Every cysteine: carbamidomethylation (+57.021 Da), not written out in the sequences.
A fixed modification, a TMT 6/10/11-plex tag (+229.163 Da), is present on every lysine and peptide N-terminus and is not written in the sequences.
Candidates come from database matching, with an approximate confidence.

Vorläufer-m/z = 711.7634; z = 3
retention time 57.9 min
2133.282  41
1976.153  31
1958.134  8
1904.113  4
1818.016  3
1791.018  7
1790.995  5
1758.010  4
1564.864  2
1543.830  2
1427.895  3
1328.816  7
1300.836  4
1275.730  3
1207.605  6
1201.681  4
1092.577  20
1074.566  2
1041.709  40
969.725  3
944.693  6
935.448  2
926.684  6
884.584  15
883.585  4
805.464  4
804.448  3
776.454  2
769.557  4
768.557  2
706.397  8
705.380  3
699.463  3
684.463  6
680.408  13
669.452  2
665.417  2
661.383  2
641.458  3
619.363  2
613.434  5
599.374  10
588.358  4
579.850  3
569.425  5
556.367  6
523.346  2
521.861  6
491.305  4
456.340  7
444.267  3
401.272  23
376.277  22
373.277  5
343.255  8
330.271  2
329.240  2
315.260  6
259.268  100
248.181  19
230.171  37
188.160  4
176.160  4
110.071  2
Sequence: LLLKDGTEVSQDK (confidence 99%)
Formula: C86[13C]12H168N19[15N]3O29; Theoretical neutral mass: 2132.2661 Da; Precursor mass error: +1.1 ppm; Matched intensity: 43%; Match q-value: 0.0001; Species: Bacillus subtilis; Neutral mass: 2132.268 Da; Order not fixed by the main ion series: G6-E8
Peak assignments:
* 230.171 = whole tag
* 315.260 = a1
* 343.255 = b1
* 376.277 = y1
* 456.340 = b2
* 491.305 = y2
* 569.425 = b3
* 619.363 = y3
* 699.463 = int LLKD
* 706.397 = y4
* 805.464 = y5
* 926.684 = b4
* 1041.709 = b5
* 1074.566 = y8-H2O
* 1092.577 = y8
* 1207.605 = y9
* 1300.836 = a8
* 1328.816 = b8
* 1427.895 = b9
* 1564.864 = y10
* 1758.010 = b12
* 1791.018 = y12
* 2133.282 = precursor

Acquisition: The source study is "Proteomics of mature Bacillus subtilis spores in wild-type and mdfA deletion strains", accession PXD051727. Taxon: Bacillus subtilis PY79. Sample details: strain: PY79; material: mature spores; extract: high pH reversed-phase peptide fraction; fraction: 5. Proteolytic enzyme: trypsin. Instrument of acquisition: Orbitrap Fusion.